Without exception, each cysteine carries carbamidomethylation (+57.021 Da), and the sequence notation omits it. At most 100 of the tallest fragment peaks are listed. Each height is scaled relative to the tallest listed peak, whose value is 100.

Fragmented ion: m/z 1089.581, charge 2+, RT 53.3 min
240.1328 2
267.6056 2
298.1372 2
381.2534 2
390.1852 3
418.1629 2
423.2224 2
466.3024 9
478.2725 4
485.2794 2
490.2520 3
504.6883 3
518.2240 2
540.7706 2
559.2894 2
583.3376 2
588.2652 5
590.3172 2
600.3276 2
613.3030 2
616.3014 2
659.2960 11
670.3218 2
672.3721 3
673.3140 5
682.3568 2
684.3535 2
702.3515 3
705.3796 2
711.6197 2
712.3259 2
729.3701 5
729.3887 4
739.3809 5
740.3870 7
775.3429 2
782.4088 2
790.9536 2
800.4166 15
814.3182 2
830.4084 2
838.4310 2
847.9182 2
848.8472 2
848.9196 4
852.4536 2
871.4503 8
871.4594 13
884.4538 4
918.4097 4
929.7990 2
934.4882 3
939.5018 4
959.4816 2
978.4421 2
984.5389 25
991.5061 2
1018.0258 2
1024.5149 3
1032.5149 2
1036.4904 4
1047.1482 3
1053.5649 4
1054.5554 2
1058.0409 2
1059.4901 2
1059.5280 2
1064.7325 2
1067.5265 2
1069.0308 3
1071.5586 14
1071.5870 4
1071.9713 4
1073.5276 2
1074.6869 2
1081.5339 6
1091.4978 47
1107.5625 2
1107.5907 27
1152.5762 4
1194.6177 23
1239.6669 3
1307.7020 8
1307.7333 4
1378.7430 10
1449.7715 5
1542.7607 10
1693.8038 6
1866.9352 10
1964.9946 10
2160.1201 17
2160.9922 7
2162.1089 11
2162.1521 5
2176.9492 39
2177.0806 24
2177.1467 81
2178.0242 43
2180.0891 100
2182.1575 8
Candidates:
1. VIVSGGSEAAISPASIGGFSIMK (high)
Mods: none
Molecular formula: C96H160N24O31S
Theoretical neutral mass: 2177.1402 Da
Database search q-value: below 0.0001
Protein: 3-oxoacyl-[acyl-carrier-protein] synthase 2 (fabF, A0A3M7TBL0)
Protein positions: 184-206
Organism: Chryseobacterium nematophagum
Neutral mass: 2177.147 Da
Order taken from the database: V1-V3, S4-S7, P13-A14, G18-F19, S20-K23
Labelled peaks: 381.25 b4-H2O; 478.27 y4; 600.33 b7; 682.36 y6; 729.37 b8; 739.38 y7; 782.41 b9-H2O; 800.42 b9; 852.45 y8; 871.45 b10; 939.50 y9; 984.54 b11; 1053.56 b12-H2O; 1071.56 b12; 1107.59 y11; 1194.62 y12; 1239.67 b14; 1307.70 y13; 1378.74 y14; 1449.77 y15; 1866.94 y20

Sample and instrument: Origin (species): Chryseobacterium nematophagum. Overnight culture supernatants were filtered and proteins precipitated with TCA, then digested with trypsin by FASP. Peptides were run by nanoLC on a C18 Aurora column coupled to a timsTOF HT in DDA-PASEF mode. Recorded for this sample: material: culture supernatant (secreted proteins); time: overnight culture; extract: TCA precipitation. Cleaved with trypsin. The peptides were measured on timsTOF HT.